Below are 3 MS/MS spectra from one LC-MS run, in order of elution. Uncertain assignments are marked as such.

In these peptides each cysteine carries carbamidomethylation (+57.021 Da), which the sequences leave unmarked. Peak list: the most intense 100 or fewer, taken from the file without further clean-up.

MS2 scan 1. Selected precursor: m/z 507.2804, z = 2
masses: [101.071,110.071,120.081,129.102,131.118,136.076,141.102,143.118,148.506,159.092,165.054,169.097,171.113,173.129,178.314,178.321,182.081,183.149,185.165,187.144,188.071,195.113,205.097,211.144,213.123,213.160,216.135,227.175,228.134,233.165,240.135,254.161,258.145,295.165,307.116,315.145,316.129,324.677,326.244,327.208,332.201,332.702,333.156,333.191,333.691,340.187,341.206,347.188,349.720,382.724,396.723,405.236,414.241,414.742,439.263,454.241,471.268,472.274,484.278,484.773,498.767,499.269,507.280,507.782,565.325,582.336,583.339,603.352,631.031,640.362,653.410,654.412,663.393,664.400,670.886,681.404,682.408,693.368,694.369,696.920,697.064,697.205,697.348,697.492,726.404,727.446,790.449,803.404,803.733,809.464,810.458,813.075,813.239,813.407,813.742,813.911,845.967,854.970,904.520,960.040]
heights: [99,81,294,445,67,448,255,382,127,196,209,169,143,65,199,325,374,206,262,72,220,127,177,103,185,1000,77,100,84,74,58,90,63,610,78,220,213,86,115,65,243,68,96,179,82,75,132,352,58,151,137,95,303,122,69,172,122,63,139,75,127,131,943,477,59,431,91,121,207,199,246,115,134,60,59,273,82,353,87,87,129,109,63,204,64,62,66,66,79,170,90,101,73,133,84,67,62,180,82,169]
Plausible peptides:
#1 PREAKVQW (high, 99%)
Peak labels: 205.097 is y1; 333.156 is y2; 254.161 is b2; 454.241 is b4; 582.336 is b5; 681.404 is b6; 341.206 is b6(2+); 809.464 is b7; 405.236 is b7(2+); 315.145 is y2-H2O; 316.129 is y2-NH3; 663.393 is b6-H2O; 332.201 is b6-H2O(2+); 396.723 is b7-NH3(2+); 653.410 is a6; 498.767 is parent-NH3(2+); 507.280 is parent(2+); 101.071 is imm. Q; 159.092 is imm. W; 332.702 is b6-H2O(2+) 13C; 499.269 is parent-NH3(2+) 13C; 507.782 is parent(2+) 13C; 583.339 is b5 13C; 654.412 is a6 13C; 664.400 is b6-H2O 13C; 682.408 is b6 13C

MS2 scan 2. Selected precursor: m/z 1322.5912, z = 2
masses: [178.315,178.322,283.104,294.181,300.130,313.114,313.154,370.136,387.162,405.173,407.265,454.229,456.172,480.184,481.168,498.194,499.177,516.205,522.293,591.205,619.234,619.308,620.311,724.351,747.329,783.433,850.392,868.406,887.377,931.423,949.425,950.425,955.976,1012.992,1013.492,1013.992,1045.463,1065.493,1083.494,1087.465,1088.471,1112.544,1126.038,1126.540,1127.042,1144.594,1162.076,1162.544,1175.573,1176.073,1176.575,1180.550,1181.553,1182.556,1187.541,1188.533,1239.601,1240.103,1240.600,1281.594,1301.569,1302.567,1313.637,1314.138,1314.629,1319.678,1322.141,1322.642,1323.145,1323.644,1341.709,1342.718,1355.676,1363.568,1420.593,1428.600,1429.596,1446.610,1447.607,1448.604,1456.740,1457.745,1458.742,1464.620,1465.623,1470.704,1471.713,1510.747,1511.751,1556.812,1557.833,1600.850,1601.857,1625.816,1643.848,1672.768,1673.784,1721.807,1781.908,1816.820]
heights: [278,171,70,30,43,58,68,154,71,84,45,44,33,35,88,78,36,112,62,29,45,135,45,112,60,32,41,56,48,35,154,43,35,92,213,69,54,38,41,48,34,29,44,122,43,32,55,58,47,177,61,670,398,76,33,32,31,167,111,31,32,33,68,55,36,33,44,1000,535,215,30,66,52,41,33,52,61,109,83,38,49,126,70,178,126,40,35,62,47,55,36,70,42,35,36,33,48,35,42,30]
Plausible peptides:
#1 ESNGQPEN[+0.9840]NYKTTPPVLDSDGSFF (low, 50%)
#2 ESNGQPENN[+0.9840]YKTTPPVLDSDGSFF (very low, 35%)
Same sequence; the site is what is uncertain.
Peak labels (first sequence): 313.154 is y2; 887.377 is y8; 1083.494 is y10; 1180.550 is y11; 1281.594 is y12; 1510.747 is y14; 1673.784 is y15; 516.205 is b5; 1363.568 is b12; 1464.620 is b13; 1065.493 is y10-H2O; 1162.544 is y11-H2O; 313.114 is b3-H2O; 370.136 is b4-H2O; 498.194 is b5-H2O; 499.177 is b5-NH3; 1446.610 is b13-H2O; 294.181 is internal PPV; 300.130 is internal NGQ; 387.162 is internal SNGQ; 407.265 is internal PPVL; 456.172 is internal PEN[+0.9840]N; 522.293 is internal PPVLD; 619.234 is internal PEN[+0.9840]NY; 747.329 is internal PEN[+0.9840]NYK; 1181.553 is y11 13C; 1182.556 is y11 13C2; 1447.607 is b13-H2O 13C; 1448.604 is b13-H2O 13C2; 1465.623 is b13 13C; 1511.751 is y14 13C

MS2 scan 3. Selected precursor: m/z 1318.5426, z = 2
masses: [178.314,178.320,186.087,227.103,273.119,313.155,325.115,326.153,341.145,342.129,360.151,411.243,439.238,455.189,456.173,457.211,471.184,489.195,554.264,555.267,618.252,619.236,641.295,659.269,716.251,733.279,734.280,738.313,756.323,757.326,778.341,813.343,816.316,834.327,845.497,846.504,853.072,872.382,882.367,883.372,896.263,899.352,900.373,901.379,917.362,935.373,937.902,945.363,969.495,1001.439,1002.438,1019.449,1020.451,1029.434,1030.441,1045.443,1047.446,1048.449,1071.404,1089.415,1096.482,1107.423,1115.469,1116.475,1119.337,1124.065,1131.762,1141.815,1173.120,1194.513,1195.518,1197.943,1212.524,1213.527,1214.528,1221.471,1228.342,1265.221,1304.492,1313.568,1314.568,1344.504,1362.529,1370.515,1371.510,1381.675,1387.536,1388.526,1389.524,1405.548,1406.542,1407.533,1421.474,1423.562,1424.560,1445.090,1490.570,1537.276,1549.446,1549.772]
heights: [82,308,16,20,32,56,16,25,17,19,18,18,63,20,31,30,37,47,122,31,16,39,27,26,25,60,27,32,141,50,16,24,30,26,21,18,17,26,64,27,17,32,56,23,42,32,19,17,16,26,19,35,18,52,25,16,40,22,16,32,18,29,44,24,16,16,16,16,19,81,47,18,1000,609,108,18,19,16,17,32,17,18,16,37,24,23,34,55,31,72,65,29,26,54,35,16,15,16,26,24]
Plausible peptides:
#1 ESSGQPEN[+0.9840]NYNTTPPMLDSDGSFF selected as M+1 (low, 50%)
#2 ESSGQPENN[+0.9840]YNTTPPMLDSDGSFF selected as M+1 (low, 40%)
Peak labels (first sequence): 313.155 is y2; 457.211 is y4; 659.269 is y6; 1115.469 is y10; 1212.524 is y11; 1313.568 is y12; 489.195 is b5; 1107.423 is b10; 1221.471 is b11; 1423.562 is b13; 1194.513 is y11-H2O; 471.184 is b5-H2O; 1089.415 is b10-H2O; 1304.492 is b12-H2O; 1405.548 is b13-H2O; 273.119 is internal SGQ; 326.153 is internal PPM; 342.129 is internal PEN[+0.9840]; 360.151 is internal SSGQ; 439.238 is internal PPML; 456.173 is internal PEN[+0.9840]N; 554.264 is internal PPMLD; 619.236 is internal PEN[+0.9840]NY; 641.295 is internal PPMLDS; 733.279 is internal PEN[+0.9840]NYN; 555.267 is internal PPMLD 13C; 734.280 is internal PEN[+0.9840]NYN 13C; 1116.475 is y10 13C; 1195.518 is y11-H2O 13C; 1213.527 is y11 13C; 1214.528 is y11 13C2; 1314.568 is y12 13C; 1406.542 is b13-H2O 13C; 1407.533 is b13-H2O 13C2; 1424.560 is b13 13C

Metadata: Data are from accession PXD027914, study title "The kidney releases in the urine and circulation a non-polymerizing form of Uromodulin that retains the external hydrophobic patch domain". This sample is of Homo sapiens origin. Sample details: method: Orbitrap Fusion Lumos, chymotrypsin digest, EThcD. The protease here was chymotrypsin. Precursors were fragmented using HCD.